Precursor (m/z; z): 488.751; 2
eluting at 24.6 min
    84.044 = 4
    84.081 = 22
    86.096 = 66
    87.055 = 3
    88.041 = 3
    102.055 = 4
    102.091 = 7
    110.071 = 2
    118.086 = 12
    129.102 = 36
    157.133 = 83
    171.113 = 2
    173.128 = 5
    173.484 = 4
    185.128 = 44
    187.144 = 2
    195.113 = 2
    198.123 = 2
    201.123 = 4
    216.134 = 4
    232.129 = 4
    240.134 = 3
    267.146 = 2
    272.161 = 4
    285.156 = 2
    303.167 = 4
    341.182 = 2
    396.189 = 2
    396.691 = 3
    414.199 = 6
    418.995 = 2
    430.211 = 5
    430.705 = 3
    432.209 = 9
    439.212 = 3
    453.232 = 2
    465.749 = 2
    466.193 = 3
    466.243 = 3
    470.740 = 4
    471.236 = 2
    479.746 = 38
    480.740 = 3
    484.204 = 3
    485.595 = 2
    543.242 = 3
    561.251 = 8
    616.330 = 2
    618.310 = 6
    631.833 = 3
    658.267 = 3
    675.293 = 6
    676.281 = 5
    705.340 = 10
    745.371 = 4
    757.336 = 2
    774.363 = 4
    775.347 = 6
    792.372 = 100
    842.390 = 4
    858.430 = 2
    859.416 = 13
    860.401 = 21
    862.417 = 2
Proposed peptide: ALSSKEENV (prob. 0.99)
Modifications: none
Elemental formula: C40H69N11O17
Calculated monoisotopic mass: 975.4873 Da
Matched intensity: 75%
Cleavages seen: 7 of 8
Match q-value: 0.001
Explained peaks:
84.044  imm. E-H2O
84.081  imm. K-NH3
86.096  imm. L/I
87.055  imm. N
102.055  imm. E
118.086  y(1)
157.133  a(2)
173.128  internal-LS-CO
185.128  b(2)
198.123  internal-SK-H2O
201.123  internal-LS
216.134  internal-SK
232.129  y(2)
272.161  b(3)
285.156  internal-SSK-H2O
303.167  internal-SSK
341.182  b(4)-H2O
396.691  y(7)^2+
430.211  b(8)^2+
432.209  internal-SSKE
453.232  y(8)^2+
479.746  parent-H2O^2+
616.330  b(6)
618.310  y(5)
705.340  y(6)
745.371  b(7)
774.363  y(7)-H2O
775.347  y(7)-NH3
792.372  y(7)
842.390  b(8)-NH3
859.416  b(8)

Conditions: The sample was sourced from Homo sapiens. The sample: run type: fraction series; strain: SK-N-MC expressing HLA-A*02:01; material: cells; health: Ewing sarcoma; treatment: interferon gamma; dose: 100 IU/mL; time: 24 h; extract: HLA class I peptides (bb7.2 immunoprecipitation); fraction: 9. Enzyme field: none; sample not digested. Fragmentation: HCD; instrument: Orbitrap Fusion.